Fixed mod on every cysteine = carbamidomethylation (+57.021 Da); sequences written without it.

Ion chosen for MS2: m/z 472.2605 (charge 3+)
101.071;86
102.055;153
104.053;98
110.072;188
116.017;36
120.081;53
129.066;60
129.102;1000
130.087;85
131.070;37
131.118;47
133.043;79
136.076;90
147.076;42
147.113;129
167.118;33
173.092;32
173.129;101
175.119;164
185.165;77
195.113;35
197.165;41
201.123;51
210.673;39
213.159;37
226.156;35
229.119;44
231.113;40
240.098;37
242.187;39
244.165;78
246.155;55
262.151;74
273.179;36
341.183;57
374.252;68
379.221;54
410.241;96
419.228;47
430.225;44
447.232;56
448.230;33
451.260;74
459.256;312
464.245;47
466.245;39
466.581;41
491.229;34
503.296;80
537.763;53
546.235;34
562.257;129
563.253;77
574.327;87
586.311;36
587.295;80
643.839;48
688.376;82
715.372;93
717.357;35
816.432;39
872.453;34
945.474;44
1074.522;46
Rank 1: KLVEEQNAEKAR (99%)
Formula: C59H103N19O21
Precursor error: +1.5 ppm
Share of listed intensity explained: 23%
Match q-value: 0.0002
From protein: DnaJ homolog subfamily C member 21 (Dnajc21, E9Q8D0)
Location: 222-233
Measured neutral mass: 1413.760 Da
Order not fixed by the main ion series: none
Assigned peaks: 175.119: y1, 102.055: immonium E, 574.327: y5, 101.071: immonium Q, 688.376: y6, 587.295: y10++, 503.296: y4, 374.252: y3, 246.155: y2, 537.763: y9++, 643.839: y11++, 1074.522: y9, 945.474: y8, 466.581: p-NH3+++, 242.187: b2, 816.432: y7, 448.230: b8-NH3++

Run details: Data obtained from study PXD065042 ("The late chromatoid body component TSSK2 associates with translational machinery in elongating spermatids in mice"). The biological material was derived from Mus musculus. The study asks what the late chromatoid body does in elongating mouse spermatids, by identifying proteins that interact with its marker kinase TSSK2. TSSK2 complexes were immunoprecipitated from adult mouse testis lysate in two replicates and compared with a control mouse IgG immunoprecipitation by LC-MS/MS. The proteins were cleaved with trypsin. Acquisition details: instrument Q Exactive HF, fragmentation HCD.